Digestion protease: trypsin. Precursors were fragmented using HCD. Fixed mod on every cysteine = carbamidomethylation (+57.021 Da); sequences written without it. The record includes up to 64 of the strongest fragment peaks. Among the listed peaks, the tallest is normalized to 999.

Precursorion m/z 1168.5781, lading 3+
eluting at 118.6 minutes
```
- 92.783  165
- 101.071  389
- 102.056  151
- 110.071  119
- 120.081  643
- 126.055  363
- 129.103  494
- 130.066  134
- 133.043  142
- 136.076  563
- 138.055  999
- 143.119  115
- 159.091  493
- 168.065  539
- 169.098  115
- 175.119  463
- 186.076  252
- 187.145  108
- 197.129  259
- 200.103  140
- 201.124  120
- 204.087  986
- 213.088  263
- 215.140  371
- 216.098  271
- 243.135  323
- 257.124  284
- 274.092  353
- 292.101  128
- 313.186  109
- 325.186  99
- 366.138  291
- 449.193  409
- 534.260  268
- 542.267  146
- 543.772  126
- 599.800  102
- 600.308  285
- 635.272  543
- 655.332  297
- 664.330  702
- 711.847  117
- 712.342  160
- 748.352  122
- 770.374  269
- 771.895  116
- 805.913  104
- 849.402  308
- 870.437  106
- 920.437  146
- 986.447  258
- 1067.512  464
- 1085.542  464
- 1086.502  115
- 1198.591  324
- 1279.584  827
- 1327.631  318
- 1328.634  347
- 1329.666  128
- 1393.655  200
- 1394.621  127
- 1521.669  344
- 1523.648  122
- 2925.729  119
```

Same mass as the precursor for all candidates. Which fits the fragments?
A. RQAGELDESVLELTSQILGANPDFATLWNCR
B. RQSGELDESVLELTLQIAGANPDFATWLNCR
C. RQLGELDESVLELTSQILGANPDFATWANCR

Which one? A, RQAGELDESVLELTSQILGANPDFATLWNCR.

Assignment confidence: secure, 99%
Labelled peaks: [(101.071, "immonium Q"), (102.056, "immonium E"), (120.081, "immonium F"), (133.043, "immonium C(cam)"), (159.091, "immonium W"), (175.119, "y1"), (187.145, "internal-LT-CO"), (197.129, "internal-LT-H2O"), (200.103, "internal-QA"), (213.088, "internal-PD"), (215.140, "internal-LT"), (216.098, "internal-SQ"), (243.135, "internal-EL"), (257.124, "internal-QAG"), (449.193, "y3"), (534.260, "y8(2+)"), (542.267, "b5"), (599.800, "b11(2+)"), (635.272, "y4"), (655.332, "b12-H2O(2+)"), (664.330, "b12(2+)"), (748.352, "y5"), (770.374, "b7"), (805.913, "b15-H2O(2+)"), (849.402, "y6"), (870.437, "b16-NH3(2+)"), (920.437, "y7"), (986.447, "b9"), (1067.512, "y8"), (1085.542, "b10"), (1198.591, "b11"), (1279.584, "y10"), (1327.631, "b12"), (1328.634, "b12+i"), (1393.655, "y11"), (1521.669, "y13")]